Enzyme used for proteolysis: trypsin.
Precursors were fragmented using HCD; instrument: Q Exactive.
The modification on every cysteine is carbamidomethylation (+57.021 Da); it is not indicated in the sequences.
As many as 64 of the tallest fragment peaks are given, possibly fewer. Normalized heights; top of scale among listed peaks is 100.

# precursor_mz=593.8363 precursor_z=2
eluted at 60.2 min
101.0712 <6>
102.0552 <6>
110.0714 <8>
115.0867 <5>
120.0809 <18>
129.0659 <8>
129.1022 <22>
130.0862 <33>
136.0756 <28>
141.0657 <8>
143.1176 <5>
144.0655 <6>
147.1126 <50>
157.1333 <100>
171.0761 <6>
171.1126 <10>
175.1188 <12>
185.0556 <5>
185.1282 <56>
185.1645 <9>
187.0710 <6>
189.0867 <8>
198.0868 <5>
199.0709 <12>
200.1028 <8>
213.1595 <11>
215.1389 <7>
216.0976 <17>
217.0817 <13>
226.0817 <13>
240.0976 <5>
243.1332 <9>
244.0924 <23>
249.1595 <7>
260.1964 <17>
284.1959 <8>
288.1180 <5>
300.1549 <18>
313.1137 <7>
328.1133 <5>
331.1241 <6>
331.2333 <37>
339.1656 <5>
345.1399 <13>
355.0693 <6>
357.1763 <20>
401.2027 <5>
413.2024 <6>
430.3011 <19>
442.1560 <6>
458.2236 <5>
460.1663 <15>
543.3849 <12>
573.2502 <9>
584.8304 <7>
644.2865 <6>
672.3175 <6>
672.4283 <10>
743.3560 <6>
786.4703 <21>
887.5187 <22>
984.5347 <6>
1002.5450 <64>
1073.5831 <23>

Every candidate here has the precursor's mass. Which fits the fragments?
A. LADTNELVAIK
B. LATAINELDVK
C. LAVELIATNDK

Answer A: LADTNELVAIK. The counts of b and y ions that match are 14 for A, 4 for B and 5 for C.

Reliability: near certain
Assigned peaks: imm E 102.0552, y1-H2O 129.1022, y1-NH3 130.0862, int VA-CO 143.1176, y1 147.1126, a2 157.1333, int VA 171.1126, b2 185.1282, int LV-CO 185.1645, int AD 187.0710, int DT-CO 189.0867, int TN-H2O 198.0868, int DT-H2O 199.0709, int LV 213.1595, int EL-CO 215.1389, int TN 216.0976, int DT 217.0817, int NE-H2O 226.0817, int EL 243.1332, int NE 244.0924, y2 260.1964, int LVA 284.1959, int ADT 288.1180, b3 300.1549, int DTN-H2O 313.1137, int DTN 331.1241, y3 331.2333, int NEL-H2O 339.1656, int TNE 345.1399, int NEL 357.1763, b4 401.2027, y4 430.3011, int TNEL 458.2236, int DTNE 460.1663, y5 543.3849, precursor-H2O++ 584.8304, b6 644.2865, y6 672.4283, y7 786.4703, y8 887.5187, y9-H2O 984.5347, y9 1002.5450, y10 1073.5831